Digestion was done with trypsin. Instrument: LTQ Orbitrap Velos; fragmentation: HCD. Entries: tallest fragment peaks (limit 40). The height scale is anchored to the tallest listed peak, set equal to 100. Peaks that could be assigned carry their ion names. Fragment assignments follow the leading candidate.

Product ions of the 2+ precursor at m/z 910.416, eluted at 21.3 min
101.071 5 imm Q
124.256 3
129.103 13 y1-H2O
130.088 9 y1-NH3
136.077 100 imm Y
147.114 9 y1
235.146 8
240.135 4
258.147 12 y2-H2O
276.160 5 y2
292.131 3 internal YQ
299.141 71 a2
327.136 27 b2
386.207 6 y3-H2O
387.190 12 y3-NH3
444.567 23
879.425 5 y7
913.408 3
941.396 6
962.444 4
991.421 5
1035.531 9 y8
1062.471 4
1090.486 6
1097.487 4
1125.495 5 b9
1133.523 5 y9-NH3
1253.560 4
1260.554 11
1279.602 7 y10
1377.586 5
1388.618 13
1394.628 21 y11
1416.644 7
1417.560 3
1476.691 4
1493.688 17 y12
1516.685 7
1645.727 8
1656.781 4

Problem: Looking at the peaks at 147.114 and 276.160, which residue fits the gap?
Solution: Observed 129.046, residue mass 129.043, matched to glutamate (E).

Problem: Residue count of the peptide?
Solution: Residues: 14.

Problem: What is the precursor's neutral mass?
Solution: It is 1818.817 Da, since (m/z − 1.00728) × 2 gives that value.

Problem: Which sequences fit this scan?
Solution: YYVDEDRPSYQQEK
Estimated confidence: 90%

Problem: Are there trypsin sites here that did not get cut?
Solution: Zero.

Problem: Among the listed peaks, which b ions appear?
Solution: b2 and b9.

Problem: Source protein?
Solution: 2-ketoglutarate ferredoxin oxidoreductase subunit beta (G3A49_09720, A0A6C0UZH6), residues 265 to 278 (not unique: other genes encoding it, 1).

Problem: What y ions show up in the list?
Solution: y1, y2, y7, y8, y10, y11 and y12.